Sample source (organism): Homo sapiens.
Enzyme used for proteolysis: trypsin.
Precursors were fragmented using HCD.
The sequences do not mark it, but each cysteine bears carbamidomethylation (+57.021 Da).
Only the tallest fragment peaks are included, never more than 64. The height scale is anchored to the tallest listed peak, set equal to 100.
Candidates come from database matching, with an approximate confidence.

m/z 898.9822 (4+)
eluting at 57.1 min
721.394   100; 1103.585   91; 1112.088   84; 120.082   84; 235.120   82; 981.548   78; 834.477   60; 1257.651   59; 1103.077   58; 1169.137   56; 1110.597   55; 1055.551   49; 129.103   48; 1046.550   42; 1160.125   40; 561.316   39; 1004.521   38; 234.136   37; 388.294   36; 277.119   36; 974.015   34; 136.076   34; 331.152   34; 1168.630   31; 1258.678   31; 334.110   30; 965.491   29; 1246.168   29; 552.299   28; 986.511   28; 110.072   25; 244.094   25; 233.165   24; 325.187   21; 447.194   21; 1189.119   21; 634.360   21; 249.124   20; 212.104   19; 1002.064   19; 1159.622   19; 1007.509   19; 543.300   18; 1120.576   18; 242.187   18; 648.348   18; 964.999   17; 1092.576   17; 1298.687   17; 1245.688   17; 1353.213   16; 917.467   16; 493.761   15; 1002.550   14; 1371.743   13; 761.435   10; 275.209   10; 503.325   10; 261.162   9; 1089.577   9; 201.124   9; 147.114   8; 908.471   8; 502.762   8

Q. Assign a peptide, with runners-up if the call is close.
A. HPNIVSLQDVLMQDSRLYLIFEFLSMDLKK (confidence 0.99)

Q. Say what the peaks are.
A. 110.07 = immonium H | 120.08 = immonium F | 129.10 = y(1)-H2O | 136.08 = immonium Y | 147.11 = y(1) | 201.12 = int. SL | 212.10 = int. PN | 233.17 = int. IF-CO | 235.12 = b(2) | 242.19 = int. LK | 244.09 = int. QD | 249.12 = int. FE-CO | 261.16 = int. IF | 275.21 = y(2) | 277.12 = int. FE | 325.19 = int. PNI | 331.15 = b(3)-H2O | 334.11 = int. SMD | 388.29 = y(3) | 447.19 = int. LSMD | 493.76 = b(9)-H2O^2+ | 502.76 = b(9)^2+ | 503.33 = y(4) | 543.30 = b(5)-H2O | 552.30 = b(10)^2+ | 561.32 = b(5) | 634.36 = y(5) | 648.35 = b(6) | 721.39 = y(6) | 761.44 = b(7) | 834.48 = y(7) | 908.47 = b(16)-H2O^2+ | 917.47 = b(16)^2+ | 965.00 = b(17)-H2O^2+ | 965.49 = b(17)-NH3^2+ | 974.02 = b(17)^2+ | 981.55 = y(8) | 986.51 = b(9)-H2O | 1002.06 = y(16)^2+ | 1004.52 = b(9) | 1046.55 = b(18)-H2O^2+ | 1055.55 = b(18)^2+ | 1092.58 = y(9)-H2O | 1103.08 = b(19)-H2O^2+ | 1103.59 = b(10) | 1110.60 = y(9) | 1112.09 = b(19)^2+ | 1159.62 = b(20)-H2O^2+ | 1160.13 = b(20)-NH3^2+ | 1168.63 = b(20)^2+ | 1169.14 = b(20)^2+ iso1 | 1189.12 = y(19)^2+ | 1257.65 = y(10)

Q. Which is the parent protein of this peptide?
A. Cyclin-dependent kinase 1 (CDK1, P06493), residues 60 to 89.

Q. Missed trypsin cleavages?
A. Total missed: 2 (after R16 and K29).